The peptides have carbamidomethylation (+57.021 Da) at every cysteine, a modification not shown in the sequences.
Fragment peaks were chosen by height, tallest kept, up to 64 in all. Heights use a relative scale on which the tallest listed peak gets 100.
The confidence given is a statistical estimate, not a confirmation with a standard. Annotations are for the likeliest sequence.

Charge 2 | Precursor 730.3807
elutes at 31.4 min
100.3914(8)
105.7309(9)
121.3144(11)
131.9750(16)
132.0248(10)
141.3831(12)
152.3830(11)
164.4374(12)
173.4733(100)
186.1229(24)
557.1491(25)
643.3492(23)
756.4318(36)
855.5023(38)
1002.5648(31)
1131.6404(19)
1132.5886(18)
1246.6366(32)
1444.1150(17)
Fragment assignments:
643.3492	y5
756.4318	y6 +I
855.5023	y7 +V
1002.5648	y8 +F
1246.6366	y10 +DE
186.1229	a2
Peptide matches: {"NVDEFVINRPEK": "strong, 90%"}
Modified residues: none | Precursor mass error: +0.1 ppm | Source protein: Tyrosine--tRNA ligase (yrs1, B6JV41) | Position in protein: 275-286 | Taxon: Schizosaccharomyces japonicus | Neutral mass: 1458.747 Da

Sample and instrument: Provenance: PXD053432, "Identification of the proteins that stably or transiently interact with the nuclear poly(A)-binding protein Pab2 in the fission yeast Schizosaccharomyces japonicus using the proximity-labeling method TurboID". Source species: Schizosaccharomyces japonicus. For digestion, trypsin was used. Instrument: Orbitrap Fusion, HCD.